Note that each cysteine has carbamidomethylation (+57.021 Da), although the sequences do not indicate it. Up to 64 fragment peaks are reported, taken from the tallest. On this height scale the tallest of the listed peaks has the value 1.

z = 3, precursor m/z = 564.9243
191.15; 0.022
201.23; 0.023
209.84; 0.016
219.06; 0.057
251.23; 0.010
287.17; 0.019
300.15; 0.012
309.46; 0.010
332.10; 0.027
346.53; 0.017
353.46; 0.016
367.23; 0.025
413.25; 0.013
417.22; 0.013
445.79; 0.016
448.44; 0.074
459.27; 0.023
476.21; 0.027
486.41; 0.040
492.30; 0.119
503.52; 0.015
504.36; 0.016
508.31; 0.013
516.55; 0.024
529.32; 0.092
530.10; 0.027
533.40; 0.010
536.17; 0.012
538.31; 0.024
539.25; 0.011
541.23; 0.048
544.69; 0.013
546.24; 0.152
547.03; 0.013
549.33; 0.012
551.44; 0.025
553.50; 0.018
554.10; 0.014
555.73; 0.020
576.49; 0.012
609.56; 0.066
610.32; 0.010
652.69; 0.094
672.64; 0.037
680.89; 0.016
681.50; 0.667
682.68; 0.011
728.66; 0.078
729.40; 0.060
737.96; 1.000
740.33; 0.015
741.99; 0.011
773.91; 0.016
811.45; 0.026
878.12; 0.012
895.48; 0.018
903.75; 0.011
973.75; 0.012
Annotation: y7++ (459.27), y10++ (609.56), y11++ (652.69), y12++ (681.50), y13++ (737.96), y13+++ (492.30), y14++ (811.45), b2 (219.06), b3 (332.10), b5 (476.21), a2 (191.15)
Sequence: AFLGSVSNHCAQNCK
Match probability: 99%
Close rivals: none
Error: +0.2 ppm; Share of listed intensity explained: 64%; Bonds covered: 6 of 14; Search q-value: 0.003; Protein match: ER6 protein (Os01g0303800, A0A8J8XI30); Location: 158-172; Observed mass: 1691.751 Da; Residues the ladder does not order: V6-N8, H9-K15

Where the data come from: The sample was sourced from Oryza sativa. Sample conditions: material: undifferentiated cultured cells; extract: tryptic digest; fraction: SCX flow-through. The digesting enzyme was trypsin. The spectra come from LTQ Orbitrap, and fragmentation was by CID. Fragment m/z values are accurate only to about 0.5.